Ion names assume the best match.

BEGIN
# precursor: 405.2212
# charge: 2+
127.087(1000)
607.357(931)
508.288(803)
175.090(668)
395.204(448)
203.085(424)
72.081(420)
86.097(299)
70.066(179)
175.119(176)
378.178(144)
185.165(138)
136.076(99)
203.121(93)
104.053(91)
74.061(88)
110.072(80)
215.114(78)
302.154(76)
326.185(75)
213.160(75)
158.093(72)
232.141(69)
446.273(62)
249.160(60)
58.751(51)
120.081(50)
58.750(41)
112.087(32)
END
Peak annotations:
mz,ion
175.119,y1
232.141,y2
395.204,y3
508.288,y4
607.357,y5
203.085,b2
302.154,b3
158.093,y1-NH3
215.114,y2-NH3
378.178,y3-NH3
175.090,a2
185.165,int. VL-CO
213.160,int. VL
72.081,immonium V
86.097,immonium L/I
104.053,immonium M
112.087,immonium R-NH3
136.076,immonium Y
Peptide: AMVLYGR (secure)
Calculated monoisotopic mass: 808.4265 Da; Mass error: +1.6 ppm; Matched intensity: 74%; Backbone bonds with an ion: 5 of 6

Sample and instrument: The sample was taken from Rattus norvegicus. The sample: method: nanoLC-MS/MS, data-dependent acquisition, label-free. Digested with trypsin.